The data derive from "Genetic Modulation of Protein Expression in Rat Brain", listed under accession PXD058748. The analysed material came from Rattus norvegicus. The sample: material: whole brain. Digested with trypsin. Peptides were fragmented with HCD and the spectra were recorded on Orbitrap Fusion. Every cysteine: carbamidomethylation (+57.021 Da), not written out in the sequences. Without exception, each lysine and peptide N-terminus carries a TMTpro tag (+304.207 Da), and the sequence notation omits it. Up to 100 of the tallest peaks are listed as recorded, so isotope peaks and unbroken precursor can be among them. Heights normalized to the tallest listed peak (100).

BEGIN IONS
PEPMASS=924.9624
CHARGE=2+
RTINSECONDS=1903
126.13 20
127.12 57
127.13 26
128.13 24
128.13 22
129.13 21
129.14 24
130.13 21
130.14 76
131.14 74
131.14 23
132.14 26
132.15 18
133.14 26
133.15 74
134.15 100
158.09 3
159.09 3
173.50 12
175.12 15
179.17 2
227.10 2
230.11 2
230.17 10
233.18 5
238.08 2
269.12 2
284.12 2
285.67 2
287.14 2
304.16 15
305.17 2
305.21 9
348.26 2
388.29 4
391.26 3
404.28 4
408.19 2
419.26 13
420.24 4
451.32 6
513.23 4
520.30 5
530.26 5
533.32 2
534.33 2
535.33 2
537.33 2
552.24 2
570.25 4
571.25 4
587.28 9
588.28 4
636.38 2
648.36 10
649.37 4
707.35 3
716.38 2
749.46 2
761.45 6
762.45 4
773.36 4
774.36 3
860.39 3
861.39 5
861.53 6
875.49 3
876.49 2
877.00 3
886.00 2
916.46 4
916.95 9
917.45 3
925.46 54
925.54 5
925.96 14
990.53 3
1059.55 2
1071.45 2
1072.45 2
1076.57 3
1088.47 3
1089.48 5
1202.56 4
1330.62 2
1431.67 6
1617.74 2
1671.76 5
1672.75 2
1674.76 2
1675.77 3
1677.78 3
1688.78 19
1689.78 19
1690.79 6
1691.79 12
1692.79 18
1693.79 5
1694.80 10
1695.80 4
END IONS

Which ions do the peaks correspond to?
175.12 -> y1, 304.16 -> y2, 530.26 -> y4, 587.28 -> y5, 773.36 -> y6, 860.39 -> y7, 1088.47 -> y9, 419.26 -> b1, 520.30 -> b2, 648.36 -> b3, 761.45 -> b4, 875.49 -> b5, 1076.57 -> b7, 158.09 -> y1-17, 287.14 -> y2-17, 513.23 -> y4-17, 570.25 -> y5-17, 1071.45 -> y9-17, 391.26 -> a1, 284.12 -> int. GPE, 159.09 -> imm(W), 305.21 -> intact tag, 126.13 -> tag reporter, 127.12 -> tag reporter, 127.13 -> tag reporter, 128.13 -> tag reporter, 128.13 -> tag reporter, 129.13 -> tag reporter, 129.14 -> tag reporter, 130.13 -> tag reporter, 130.14 -> tag reporter, 131.14 -> tag reporter, 131.14 -> tag reporter, 132.14 -> tag reporter, 132.15 -> tag reporter, 133.14 -> tag reporter, 133.15 -> tag reporter, 134.15 -> tag reporter, 305.17 -> y2 13C, 588.28 -> y5 13C, 649.37 -> b3 13C, 762.45 -> b4 13C, 774.36 -> y6 13C, 876.49 -> b5 13C, 1072.45 -> y9-17 13C

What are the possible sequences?
NTQINNSWGPEER
Assignment confidence: 99%
Alternative assignments: nothing close

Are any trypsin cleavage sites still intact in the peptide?
None.

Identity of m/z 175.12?
The m/z 175.12 peak is y1, meaning the last residue (R), charge 1+.